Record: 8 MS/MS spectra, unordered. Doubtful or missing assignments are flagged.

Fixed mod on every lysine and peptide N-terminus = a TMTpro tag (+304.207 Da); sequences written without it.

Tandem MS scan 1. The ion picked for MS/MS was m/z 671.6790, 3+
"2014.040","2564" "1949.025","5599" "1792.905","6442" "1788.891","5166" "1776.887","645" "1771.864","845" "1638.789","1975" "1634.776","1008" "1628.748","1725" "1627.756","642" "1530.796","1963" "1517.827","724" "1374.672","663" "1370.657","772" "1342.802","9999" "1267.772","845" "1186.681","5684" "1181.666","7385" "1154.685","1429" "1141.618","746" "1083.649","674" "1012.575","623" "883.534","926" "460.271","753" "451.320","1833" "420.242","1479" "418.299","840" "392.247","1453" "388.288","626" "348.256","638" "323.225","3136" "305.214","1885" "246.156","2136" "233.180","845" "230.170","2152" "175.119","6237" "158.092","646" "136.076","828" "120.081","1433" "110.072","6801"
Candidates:
* DM(ox)GFTEEEFKR (prob. 0.85)
Peak annotations: imm(F) (120.081) | y1-17 (158.092) | y1 (175.119) | tag ion (305.214) | a1 (392.247) | b1 (420.242) | y4 (883.534) | y5 (1012.575) | y6 (1141.618)

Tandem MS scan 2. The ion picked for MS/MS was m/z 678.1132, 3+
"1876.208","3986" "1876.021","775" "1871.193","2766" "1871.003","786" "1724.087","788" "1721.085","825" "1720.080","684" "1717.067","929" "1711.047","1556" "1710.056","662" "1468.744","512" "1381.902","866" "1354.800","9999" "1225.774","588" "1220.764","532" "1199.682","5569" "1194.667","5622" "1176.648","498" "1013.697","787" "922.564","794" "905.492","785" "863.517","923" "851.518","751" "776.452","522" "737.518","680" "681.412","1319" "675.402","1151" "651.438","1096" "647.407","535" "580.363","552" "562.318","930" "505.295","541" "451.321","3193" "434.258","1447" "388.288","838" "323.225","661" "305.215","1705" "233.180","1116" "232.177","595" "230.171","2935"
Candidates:
* KKPDSIK (prob. 0.70)
Peak annotations: tag ion (305.215) | y1 (451.321) | y3 (651.438) | b1 (737.518) | y5 (863.517) | b4 (1381.902)

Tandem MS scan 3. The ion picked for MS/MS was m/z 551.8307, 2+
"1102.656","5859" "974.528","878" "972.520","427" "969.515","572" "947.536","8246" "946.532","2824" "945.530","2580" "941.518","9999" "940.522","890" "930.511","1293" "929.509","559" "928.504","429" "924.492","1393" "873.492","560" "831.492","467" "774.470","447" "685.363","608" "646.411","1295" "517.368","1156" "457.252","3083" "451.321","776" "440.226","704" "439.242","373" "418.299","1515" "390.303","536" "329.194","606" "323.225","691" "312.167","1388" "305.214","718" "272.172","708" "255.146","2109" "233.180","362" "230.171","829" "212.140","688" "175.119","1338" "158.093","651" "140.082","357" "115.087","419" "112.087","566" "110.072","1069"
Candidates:
* LVEQGPR (prob. 0.90)
Peak annotations: imm(R-17) (112.087) | y1-17 (158.093) | y1 (175.119) | y2-17 (255.146) | y2 (272.172) | tag ion (305.214) | y3-17 (312.167) | y3 (329.194) | a1 (390.303) | b1 (418.299) | y4-18 (439.242) | y4-17 (440.226) | y4 (457.252) | b2 (517.368) | b3 (646.411) | y6 (685.363) | b4 (774.470) | b5 (831.492) | precursor (1102.656)

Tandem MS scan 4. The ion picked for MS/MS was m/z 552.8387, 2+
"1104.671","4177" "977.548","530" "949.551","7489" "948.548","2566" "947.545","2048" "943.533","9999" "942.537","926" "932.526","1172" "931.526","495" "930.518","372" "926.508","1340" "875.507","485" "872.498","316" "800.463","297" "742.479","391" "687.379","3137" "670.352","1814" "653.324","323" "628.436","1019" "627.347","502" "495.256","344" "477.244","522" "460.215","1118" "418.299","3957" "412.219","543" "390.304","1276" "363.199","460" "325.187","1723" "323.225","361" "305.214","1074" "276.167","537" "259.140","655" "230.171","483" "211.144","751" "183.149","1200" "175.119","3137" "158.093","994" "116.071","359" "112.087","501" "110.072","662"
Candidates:
* LPINSTR (prob. 0.80)
Peak annotations: imm(R-17) (112.087) | y1-17 (158.093) | y1 (175.119) | y2-17 (259.140) | y2 (276.167) | tag ion (305.214) | int PIN (325.187) | y3 (363.199) | a1 (390.304) | int PINS (412.219) | b1 (418.299) | y4-17 (460.215) | y4 (477.244) | b3 (628.436) | y6-17 (670.352) | y6 (687.379) | b4 (742.479) | precursor (1104.671)

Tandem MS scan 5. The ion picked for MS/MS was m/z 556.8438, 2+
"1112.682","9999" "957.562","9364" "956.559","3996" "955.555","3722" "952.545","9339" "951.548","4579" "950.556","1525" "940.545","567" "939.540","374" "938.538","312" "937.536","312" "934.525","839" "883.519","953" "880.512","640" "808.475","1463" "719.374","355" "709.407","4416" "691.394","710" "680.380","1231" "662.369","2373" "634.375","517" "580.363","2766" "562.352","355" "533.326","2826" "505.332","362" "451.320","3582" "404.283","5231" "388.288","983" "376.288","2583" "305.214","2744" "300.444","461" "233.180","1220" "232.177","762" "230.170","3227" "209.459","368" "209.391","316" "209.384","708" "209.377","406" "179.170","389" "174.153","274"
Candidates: not identified

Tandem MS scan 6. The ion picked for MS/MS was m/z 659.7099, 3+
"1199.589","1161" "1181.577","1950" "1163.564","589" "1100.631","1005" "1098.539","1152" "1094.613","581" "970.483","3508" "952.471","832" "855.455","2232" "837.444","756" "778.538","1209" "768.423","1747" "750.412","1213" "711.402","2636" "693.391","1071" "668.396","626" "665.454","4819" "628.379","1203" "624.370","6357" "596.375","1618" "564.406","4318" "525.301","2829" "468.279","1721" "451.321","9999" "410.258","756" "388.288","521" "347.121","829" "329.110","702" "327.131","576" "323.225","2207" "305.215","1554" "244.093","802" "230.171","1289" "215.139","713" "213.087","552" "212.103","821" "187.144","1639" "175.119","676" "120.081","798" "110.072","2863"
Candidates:
* YGVSGSDQTLTIK (prob. 0.99)
Peak annotations: int TL-28 (187.144) | int TL (215.139) | int DQ (244.093) | tag ion (305.215) | int SGSD (347.121) | y1 (451.321) | b1 (468.279) | b2 (525.301) | y2 (564.406) | a3 (596.375) | b3 (624.370) | y3 (665.454) | b4-18 (693.391) | b4 (711.402) | b5-18 (750.412) | b5 (768.423) | y4 (778.538) | b6-18 (837.444) | b6 (855.455) | b7-18 (952.471) | b7 (970.483) | b8 (1098.539) | b9-18 (1181.577) | b9 (1199.589)

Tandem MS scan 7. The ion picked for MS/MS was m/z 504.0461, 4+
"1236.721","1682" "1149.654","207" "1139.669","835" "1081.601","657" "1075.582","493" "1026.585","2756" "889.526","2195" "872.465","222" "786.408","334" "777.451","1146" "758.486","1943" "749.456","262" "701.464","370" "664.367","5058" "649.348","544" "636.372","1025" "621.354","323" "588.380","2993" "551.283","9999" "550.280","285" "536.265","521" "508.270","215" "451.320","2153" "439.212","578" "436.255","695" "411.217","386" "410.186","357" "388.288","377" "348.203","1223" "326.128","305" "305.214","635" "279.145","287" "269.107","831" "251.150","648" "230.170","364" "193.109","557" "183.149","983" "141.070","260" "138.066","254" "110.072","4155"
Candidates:
* MDLLPLHMGLHK (prob. 0.99)
Peak annotations: imm(H) (110.072) | int LH (251.150) | int HM (269.107) | tag ion (305.214) | int HMG (326.128) | int PLH (348.203) | b1 (436.255) | int LHMG (439.212) | y1 (451.320) | int PLHMG (536.265) | b2 (551.283) | y2 (588.380) | a3 (636.372) | int PLHMGL (649.348) | b3 (664.367) | y3 (701.464) | a4 (749.456) | y4 (758.486) | b4 (777.451) | y5 (889.526) | y6 (1026.585) | y7 (1139.669) | y8 (1236.721)

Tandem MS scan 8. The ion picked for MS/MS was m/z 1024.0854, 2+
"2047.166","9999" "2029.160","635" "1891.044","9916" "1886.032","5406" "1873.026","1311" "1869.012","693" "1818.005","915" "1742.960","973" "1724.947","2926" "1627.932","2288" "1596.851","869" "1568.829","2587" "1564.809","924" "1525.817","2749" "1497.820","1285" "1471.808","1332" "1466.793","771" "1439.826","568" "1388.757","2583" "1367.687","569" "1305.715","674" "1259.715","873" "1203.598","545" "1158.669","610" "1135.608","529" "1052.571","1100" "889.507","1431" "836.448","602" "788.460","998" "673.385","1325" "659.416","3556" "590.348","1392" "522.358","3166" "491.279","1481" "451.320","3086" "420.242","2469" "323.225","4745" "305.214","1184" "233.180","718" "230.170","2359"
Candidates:
* LLEQGTLAEEHAK (prob. 0.90)
Peak annotations: tag ion (305.214) | y1 (451.320) | y2 (522.358) | y3 (659.416) | y4 (788.460) | b9 (1259.715) | b10 (1388.757) | a11 (1497.820) | b11 (1525.817) | b12 (1596.851) | precursor (2047.166)

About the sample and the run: The sample was taken from Homo sapiens. Heart tissue reduced/alkylated (TCEP, chloroacetamide), SP3 Lys-C/trypsin digestion, TiO2 then Fe-NTA phosphopeptide enrichment, TMTpro labelling, high-pH reversed-phase fractionation into 12 fractions, nanoLC C18 on Q Exactive HF-X, DDA top15 HCD. The digest was prepared with trypsin. Source instrument: Q Exactive HF-X. Multiply charged fragments may be listed at their singly charged m/z, since the data were charge-deconvoluted.